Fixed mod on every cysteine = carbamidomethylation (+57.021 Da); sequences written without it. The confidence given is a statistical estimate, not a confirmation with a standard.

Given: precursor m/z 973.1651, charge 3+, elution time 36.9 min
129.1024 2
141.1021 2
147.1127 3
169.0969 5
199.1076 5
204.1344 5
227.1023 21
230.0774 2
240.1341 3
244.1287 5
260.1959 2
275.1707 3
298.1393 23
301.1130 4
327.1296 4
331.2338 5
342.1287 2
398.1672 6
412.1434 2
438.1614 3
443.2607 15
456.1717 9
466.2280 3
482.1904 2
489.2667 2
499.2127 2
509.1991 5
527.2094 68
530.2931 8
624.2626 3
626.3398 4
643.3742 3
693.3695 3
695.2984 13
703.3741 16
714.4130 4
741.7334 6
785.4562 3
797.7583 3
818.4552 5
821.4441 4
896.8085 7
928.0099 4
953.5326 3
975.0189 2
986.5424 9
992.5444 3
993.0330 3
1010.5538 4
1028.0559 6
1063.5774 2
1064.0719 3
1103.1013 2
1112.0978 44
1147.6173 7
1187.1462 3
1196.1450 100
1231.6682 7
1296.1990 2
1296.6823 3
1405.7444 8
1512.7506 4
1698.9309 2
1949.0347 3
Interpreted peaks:
1196.1450	y27 2+
527.2094	b6
1112.0978	y25 2+
298.1393	PEA internal
227.1023	PE internal
703.3741	y17 2+
443.2607	y5
695.2984	b8
456.1717	b5
1405.7444	y17
530.2931	y6
1231.6682	y28 2+
1147.6173	y26 2+
896.8085	y30 3+
1028.0559	y23 2+
204.1344	y2
199.1076	PE-CO internal
509.1991	b6-H2O
169.0969	AP internal
928.0099	y21 2+
1010.5538	y12
714.4130	y8
1512.7506	b16
626.3398	y15 2+
327.1296	b4
1064.0719	y24 2+ iso1
1187.1462	y27-H2O 2+
466.2280	PEAPA internal
147.1127	y1
953.5326	y11
438.1614	b5-H2O
643.3742	y7
240.1341	APA internal
624.2626	b7
275.1707	y3
785.4562	y9
992.5444	y22 2+
342.1287	DPE internal
1063.5774	y24 2+
230.0774	b3
499.2127	a6
1698.9309	y20
1103.1013	y25-H2O 2+
141.1021	AP-CO internal
1296.1990	y29 2+
129.1024	y1-H2O
Peptide: GGDPEAPAPAAERPPVPGPGSGPAAALSPAAGK (high, 99%)
PTMs: none | Molecular formula: C127H201N37O42 | Species: Homo sapiens | Residues the ladder does not order: G1-D3, P14-V16, P17-G18, P19-S21, P23-A24, P29-A30

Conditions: The sample was sourced from Homo sapiens. How were the ions fragmented? By HCD.